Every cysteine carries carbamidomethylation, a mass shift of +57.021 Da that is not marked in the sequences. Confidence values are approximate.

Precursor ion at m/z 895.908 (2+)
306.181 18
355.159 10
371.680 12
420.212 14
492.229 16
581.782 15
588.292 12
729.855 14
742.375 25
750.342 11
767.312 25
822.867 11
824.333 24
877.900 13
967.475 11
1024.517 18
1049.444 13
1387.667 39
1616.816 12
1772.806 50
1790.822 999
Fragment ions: 420.21 y(4), 588.29 y(6), 742.38 y(8), 967.48 y(11), 1024.52 y(12), 1387.67 y(15), 729.86 y(16)^2, 767.31 b(7), 824.33 b(8), 1049.44 b(11), 822.87 b(18)^2, 1790.82 prec
First choice: ATCAPQ(deam)HGAPGPGPADASK [70%]

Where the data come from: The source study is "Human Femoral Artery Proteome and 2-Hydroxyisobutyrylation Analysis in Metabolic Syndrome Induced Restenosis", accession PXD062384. The sample analysed here came from Homo sapiens. Digest: trypsin. Recorded on timsTOF Pro. Fragments with a clear isotope pattern were recalculated as singly charged ions.